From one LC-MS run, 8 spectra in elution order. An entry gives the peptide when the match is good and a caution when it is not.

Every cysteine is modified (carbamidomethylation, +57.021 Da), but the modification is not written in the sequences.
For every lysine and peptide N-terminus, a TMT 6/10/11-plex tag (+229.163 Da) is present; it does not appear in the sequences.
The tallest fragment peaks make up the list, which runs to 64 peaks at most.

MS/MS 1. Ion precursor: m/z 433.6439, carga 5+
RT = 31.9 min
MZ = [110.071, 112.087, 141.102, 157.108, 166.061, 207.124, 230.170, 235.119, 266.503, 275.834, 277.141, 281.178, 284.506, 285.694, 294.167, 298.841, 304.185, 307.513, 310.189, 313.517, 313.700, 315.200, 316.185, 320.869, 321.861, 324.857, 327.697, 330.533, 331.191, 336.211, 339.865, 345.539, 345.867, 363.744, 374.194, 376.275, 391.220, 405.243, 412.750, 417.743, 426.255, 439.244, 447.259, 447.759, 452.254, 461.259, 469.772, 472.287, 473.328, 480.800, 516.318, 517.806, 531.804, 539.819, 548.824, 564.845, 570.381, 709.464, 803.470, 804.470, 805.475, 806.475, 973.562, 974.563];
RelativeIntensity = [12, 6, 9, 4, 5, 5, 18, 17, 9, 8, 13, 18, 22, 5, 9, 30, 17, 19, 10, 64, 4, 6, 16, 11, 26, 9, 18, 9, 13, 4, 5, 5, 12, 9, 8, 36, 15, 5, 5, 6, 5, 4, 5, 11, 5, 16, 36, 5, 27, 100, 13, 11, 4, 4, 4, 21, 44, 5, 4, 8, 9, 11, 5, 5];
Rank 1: RERPTS(ph)PAPHRPPK
Estimated probability: 0.80
Also possible: RERPT(ph)SPAPHRPPK - 0.15
Localization is not certain.
Fragment assignments (best match):
480.80: y6^2
570.38: y3
469.77: b6-H3PO4^2
376.28: y1
473.33: y2
564.85: y8^2
327.70: b3-NH3^2
230.17: whole tag
391.22: int(PHR)
516.32: y7^2
110.07: H immonium
320.87: y6^3
363.74: y4^2
112.09: R-NH3 immonium
472.29: y6-NH3^2
426.26: b5-H2O^2
285.69: y3^2
336.21: b3^2

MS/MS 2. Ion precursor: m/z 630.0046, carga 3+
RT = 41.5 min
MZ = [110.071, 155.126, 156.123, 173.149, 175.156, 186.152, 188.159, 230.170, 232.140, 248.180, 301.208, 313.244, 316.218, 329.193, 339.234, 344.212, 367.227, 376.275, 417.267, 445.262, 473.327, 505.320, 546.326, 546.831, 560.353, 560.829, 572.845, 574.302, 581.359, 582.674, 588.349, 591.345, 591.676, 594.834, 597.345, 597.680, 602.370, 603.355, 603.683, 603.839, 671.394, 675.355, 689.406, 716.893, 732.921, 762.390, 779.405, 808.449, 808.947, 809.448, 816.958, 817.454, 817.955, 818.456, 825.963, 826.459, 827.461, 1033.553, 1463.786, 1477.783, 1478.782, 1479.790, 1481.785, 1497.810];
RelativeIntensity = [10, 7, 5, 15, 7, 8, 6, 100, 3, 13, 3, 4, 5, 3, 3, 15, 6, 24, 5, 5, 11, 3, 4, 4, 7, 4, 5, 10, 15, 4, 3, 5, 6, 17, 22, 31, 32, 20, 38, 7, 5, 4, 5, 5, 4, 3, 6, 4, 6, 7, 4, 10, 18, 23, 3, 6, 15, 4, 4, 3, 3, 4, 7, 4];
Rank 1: NTETSKS(ph)PEK
Estimated probability: 0.75
Also possible: NTETS(ph)KSPEK - 0.20
Localization is not certain.
Fragment assignments (best match):
230.17: whole tag
602.37: y3
597.68: parent-H3PO4^3 iso1
376.28: y1
597.35: parent-H3PO4^3
594.83: b7-H3PO4^2
344.21: b1
574.30: b3
671.39: y4-H3PO4
445.26: b2
316.22: a1
417.27: a2
675.36: b4
762.39: b5
505.32: y2

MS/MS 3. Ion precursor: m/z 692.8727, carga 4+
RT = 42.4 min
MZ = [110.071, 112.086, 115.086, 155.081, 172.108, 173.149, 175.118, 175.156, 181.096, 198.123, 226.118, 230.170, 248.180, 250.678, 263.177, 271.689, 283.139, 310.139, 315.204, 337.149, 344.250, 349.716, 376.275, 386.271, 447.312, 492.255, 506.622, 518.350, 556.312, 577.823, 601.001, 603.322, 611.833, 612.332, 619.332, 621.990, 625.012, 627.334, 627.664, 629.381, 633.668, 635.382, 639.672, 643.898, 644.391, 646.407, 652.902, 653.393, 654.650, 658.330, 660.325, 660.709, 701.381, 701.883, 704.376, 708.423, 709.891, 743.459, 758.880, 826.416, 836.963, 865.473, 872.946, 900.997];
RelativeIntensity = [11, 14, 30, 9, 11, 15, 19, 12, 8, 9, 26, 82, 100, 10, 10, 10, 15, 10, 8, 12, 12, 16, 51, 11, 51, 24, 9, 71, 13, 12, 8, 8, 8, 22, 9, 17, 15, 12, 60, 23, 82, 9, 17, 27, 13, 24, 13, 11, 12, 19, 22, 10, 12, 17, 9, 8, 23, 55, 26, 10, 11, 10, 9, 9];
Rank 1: RRSS(ph)PSARPPDVPGQQPQAAK
Estimated probability: 0.90
Fragment assignments:
230.17: whole tag
518.35: y3
743.46: y5
376.28: y1
447.31: y2
758.88: b11^2
646.41: y4
709.89: b11-H3PO4^2
629.38: y4-NH3
349.72: b4-H3PO4^2
283.14: int(PGQ)
112.09: R-NH3 immonium
386.27: b1
310.14: int(PPD)
271.69: b2^2
263.18: b2-NH3^2
315.20: b3^2

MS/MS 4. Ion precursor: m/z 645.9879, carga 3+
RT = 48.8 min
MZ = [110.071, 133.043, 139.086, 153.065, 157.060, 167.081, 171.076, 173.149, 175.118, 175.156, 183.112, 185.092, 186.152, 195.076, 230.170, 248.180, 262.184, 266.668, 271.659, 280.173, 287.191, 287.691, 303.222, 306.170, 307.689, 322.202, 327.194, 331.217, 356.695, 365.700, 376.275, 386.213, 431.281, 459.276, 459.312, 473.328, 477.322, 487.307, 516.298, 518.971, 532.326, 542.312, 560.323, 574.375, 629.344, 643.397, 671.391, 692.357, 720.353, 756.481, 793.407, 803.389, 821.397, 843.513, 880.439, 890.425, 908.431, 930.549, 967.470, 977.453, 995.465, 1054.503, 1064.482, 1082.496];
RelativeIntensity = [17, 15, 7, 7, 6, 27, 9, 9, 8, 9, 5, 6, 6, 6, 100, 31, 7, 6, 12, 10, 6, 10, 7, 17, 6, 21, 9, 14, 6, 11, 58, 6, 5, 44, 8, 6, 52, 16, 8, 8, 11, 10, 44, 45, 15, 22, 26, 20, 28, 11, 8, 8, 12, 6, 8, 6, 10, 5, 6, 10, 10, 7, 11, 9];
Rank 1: TQTCTSSSLS(ph)PTK
Estimated probability: 0.99
Fragment assignments:
230.17: whole tag
376.28: y1
477.32: y2
574.38: y3
459.28: b2
560.32: b3
720.35: b4
643.40: y4-H3PO4
322.20: y4-H3PO4^2
692.36: a4
133.04: C(cam) immonium
331.22: b1
821.40: b5
756.48: y5-H3PO4
1064.48: b8-H2O
532.33: a3
908.43: b6
977.45: b7-H2O
542.31: b3-H2O
287.69: y3^2
995.47: b7
1082.50: b8
793.41: a5
459.31: y2-H2O
880.44: a6
303.22: a1
1054.50: a8
967.47: a7
890.43: b6-H2O
843.51: y6-H3PO4
930.55: y7-H3PO4
431.28: a2

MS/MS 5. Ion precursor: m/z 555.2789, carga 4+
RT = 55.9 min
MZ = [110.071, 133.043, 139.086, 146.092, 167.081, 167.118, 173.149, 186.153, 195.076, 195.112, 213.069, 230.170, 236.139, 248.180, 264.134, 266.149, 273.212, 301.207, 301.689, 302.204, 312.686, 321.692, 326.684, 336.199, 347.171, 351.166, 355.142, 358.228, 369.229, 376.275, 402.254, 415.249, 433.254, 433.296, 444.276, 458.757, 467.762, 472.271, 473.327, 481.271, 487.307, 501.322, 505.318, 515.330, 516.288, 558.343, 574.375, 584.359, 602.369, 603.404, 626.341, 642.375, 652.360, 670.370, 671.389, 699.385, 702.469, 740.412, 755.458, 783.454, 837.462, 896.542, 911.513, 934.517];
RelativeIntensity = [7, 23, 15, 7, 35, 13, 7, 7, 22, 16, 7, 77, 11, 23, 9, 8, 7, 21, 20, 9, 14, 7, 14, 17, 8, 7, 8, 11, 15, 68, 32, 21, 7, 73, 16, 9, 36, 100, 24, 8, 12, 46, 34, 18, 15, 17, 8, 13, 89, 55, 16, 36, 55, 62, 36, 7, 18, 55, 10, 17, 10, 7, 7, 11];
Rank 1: AGGGPTLQCPPPSS(ph)PEK
Estimated probability: 0.98
Fragment assignments:
472.27: b4
602.37: y3
230.17: whole tag
376.28: y1
670.37: b6
652.36: b6-H2O
642.38: a6
671.39: y4-H3PO4
505.32: y2
133.04: C(cam) immonium
415.25: b3
301.21: b1
301.69: y3^2
336.20: y4-H3PO4^2
783.45: b7
444.28: a4
584.36: y3-H2O
487.31: y2-H2O
358.23: b2
755.46: a7
355.14: int(CPP)
273.21: a1
911.51: b8

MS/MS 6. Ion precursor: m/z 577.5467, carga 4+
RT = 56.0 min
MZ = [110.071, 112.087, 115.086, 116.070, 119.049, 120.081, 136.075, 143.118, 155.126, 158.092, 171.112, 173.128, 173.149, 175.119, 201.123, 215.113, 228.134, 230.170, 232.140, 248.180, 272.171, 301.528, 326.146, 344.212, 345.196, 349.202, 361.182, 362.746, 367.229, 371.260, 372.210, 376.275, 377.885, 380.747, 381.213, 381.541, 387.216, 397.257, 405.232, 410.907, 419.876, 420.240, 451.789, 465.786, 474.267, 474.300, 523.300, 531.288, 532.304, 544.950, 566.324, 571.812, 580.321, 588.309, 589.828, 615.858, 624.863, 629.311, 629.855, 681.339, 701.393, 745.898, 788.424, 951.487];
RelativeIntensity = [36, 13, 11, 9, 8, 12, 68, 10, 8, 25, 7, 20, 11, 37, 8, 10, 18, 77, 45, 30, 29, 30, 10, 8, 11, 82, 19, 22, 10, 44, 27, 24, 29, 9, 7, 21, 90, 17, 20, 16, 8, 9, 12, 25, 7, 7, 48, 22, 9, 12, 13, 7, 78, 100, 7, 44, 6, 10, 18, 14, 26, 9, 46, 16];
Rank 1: HKS(ph)HDNVYSLGGLEGR
Estimated probability: 0.99
Fragment assignments:
588.31: y6
580.32: b6-H3PO4^2
230.17: whole tag
136.08: Y immonium
523.30: b5-H3PO4^2
788.42: y8
232.14: y2
175.12: y1
110.07: H immonium
701.39: y7
158.09: y1-NH3
465.79: b4-H3PO4^2
362.75: b2^2
531.29: y5
173.13: int(SL-CO)
361.18: y3
629.86: b7-H3PO4^2
228.13: int(LGG)
397.26: b3-H3PO4^2
951.49: y9
112.09: R-NH3 immonium
143.12: int(LG-CO)
367.23: b1
215.11: y2-NH3
629.31: b6^2
419.88: b6^3
201.12: int(SL)
474.27: y4
171.11: int(LG)

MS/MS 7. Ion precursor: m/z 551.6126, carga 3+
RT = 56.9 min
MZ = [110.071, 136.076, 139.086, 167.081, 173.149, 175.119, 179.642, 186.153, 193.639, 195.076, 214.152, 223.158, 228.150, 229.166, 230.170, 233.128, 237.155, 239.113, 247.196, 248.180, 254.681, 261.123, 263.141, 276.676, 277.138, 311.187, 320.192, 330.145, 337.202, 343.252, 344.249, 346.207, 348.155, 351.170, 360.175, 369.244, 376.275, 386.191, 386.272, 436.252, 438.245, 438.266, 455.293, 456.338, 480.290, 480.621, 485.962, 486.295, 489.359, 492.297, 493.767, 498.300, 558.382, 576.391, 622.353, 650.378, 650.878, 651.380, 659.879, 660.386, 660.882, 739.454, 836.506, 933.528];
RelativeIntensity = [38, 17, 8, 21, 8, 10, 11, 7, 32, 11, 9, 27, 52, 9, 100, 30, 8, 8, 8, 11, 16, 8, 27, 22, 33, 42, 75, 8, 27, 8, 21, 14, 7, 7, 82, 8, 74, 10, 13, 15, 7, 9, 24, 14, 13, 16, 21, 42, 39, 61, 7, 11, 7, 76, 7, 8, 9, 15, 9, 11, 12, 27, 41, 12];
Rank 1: RS(ph)PS(ph)PYSLK
Estimated probability: 0.99
Fragment assignments:
230.17: whole tag
360.18: b4-H3PO4^2
576.39: y3
376.28: y1
228.15: b2-H3PO4^2
836.51: y5
489.36: y2
277.14: b2^2
193.64: b1^2
739.45: y4
455.29: b2-H3PO4
276.68: b3-H3PO4^2
136.08: Y immonium
386.27: b1
330.15: int(PYS-H2O)
348.16: int(PYS)
558.38: y3-H2O

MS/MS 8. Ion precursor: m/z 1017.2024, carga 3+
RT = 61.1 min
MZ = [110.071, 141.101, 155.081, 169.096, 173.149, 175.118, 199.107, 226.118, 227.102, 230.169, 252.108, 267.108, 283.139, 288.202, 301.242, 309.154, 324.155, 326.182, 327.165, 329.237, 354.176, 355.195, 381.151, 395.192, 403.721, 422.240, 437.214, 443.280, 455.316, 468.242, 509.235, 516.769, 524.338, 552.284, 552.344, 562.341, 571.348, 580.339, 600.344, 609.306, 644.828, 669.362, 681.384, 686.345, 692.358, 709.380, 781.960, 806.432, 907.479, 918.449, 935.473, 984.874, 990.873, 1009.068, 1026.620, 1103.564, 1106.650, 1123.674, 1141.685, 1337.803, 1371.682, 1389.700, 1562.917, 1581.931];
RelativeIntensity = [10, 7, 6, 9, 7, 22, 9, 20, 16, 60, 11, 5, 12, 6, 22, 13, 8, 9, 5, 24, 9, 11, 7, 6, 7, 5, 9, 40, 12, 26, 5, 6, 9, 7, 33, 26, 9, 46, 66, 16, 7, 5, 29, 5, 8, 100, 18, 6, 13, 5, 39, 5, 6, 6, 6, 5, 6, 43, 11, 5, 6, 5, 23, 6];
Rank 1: VNHEPEPAGGATPGATLPKS(ph)PSQLR
Estimated probability: 0.99
Fragment assignments:
709.38: b4
600.34: y5
230.17: whole tag
580.34: b3
1123.67: y8-H3PO4
443.28: b2
935.47: b6
552.34: a3
681.38: a4
468.24: b6^2
329.24: b1
1562.92: y13-H3PO4
175.12: y1
301.24: a1
226.12: int(PAG)
781.96: y13-H3PO4^2
227.10: int(EP)
609.31: b10^2
907.48: a6
455.32: int(PK)
283.14: int(PAGG)
355.20: b4^2
252.11: int(NH)
110.07: H immonium
354.18: int(PAGGA)
169.10: int(PA)
199.11: int(TP)
692.36: b4-NH3
324.16: int(PEP)
403.72: b5^2
644.83: b11^2
381.15: int(NHE)
141.10: int(PA-CO)
552.28: b8^2
516.77: b7^2
1009.07: y19-H3PO4^2
155.08: int(PG)
288.20: y2
806.43: b5
395.19: int(PEPA)
1371.68: b12-H2O
1026.62: y7-H3PO4
918.45: b6-NH3
1389.70: b12
509.24: int(PEPAGG)
669.36: y6-H3PO4
1103.56: b8
267.11: int(HE)
327.17: int(GATP)
686.35: b12-H2O^2
1337.80: y10-H3PO4

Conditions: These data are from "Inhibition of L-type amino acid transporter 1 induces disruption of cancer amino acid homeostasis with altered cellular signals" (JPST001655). Sample organism: Homo sapiens. Phosphoproteomics of three human biliary tract cancer cell lines treated briefly with the LAT1 inhibitor JPH203 versus untreated controls. Cells were treated for 15 or 30 minutes to find immediate phosphorylation signaling changes. The sample was digested using trypsin. Acquisition was done on Q Exactive.